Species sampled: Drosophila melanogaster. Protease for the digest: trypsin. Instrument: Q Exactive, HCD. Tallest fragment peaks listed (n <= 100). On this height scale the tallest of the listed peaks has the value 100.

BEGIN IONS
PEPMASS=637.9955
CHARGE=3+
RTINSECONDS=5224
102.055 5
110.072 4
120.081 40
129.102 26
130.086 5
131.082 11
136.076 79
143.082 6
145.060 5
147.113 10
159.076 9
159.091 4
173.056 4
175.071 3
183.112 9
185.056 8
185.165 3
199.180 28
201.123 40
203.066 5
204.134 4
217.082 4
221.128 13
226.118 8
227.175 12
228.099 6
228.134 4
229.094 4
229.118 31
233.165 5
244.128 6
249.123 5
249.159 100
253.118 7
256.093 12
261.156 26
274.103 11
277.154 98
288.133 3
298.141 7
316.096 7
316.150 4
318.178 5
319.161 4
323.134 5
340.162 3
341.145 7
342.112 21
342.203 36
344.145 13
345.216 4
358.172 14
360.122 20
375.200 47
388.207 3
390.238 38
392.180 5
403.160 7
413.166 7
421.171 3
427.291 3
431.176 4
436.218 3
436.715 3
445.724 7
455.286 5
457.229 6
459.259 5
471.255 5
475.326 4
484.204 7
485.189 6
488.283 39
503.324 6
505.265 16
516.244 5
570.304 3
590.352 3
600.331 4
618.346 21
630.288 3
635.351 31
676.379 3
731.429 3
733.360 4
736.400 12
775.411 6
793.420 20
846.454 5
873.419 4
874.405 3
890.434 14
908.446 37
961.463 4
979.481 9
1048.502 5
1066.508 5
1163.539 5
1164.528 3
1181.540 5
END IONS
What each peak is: 147.113: y(1)+, 261.156: y(2)+, 131.082: y(2)++, 375.200: y(3)+, 488.283: y(4)+, 635.351: y(5)+, 318.178: y(5)++, 736.400: y(6)+, 793.420: y(7)+, 908.446: y(8)+, 979.481: y(9)+, 1066.508: y(10)+, 1181.540: y(11)+, 277.154: b(2)+, 390.238: b(3)+, 503.324: b(4)+, 618.346: b(5)+, 731.429: b(6)+, 846.454: b(7)+, 129.102: y(1)-H2O+, 130.086: y(1)-NH3+, 244.128: y(2)-NH3+, 358.172: y(3)-NH3+, 471.255: y(4)-NH3+, 775.411: y(7)-H2O+, 388.207: y(7)-H2O++, 890.434: y(8)-H2O+, 445.724: y(8)-H2O++, 961.463: y(9)-H2O+, 1048.502: y(10)-H2O+, 1163.539: y(11)-H2O+, 1164.528: y(11)-NH3+, 600.331: b(5)-H2O+, 249.159: a(2)+, 475.326: a(4)+, 590.352: a(5)+, 145.060: int. N(+0.98)G-CO, 159.076: int. SA, 173.056: int. N(+0.98)G, 175.071: int. DS-CO, 185.056: int. DS-H2O, 199.180: int. LI-CO, 201.123: int. ID-CO, 203.066: int. DS, 221.128: int. TF-CO, 227.175: int. LI, 228.134: int. LN, 229.094: int. NN, 229.118: int. ID, 249.123: int. TF, 256.093: int. DSA-H2O, 274.103: int. DSA, 298.141: int. LDS-H2O, 316.150: int. LDS, 342.203: int. LID, 344.145: int. DLD, 421.171: int. N(+0.98)GTF, 431.176: int. DLDS, 455.286: int. LIDL, 457.229: int. IDLD, 505.265: int. YLID, 120.081: imm(F), 136.076: imm(Y)
Peptide call: LYLIDLDSAN(+0.98)GTFLNNK - confident, 99%
Modified residues: deamidation on N10
Chemical formula: C86H134N20O29
Theoretical neutral mass: 1910.9626 Da
Mass error: +1.1 ppm
Explained intensity: 83%
Cleavages seen: 15 of 16
Protein match: RE68879p (Dmel\CG17168, Q9W5Q1)
Measured neutral mass: 1910.965 Da
Residues whose order the peaks leave open: L1-Y2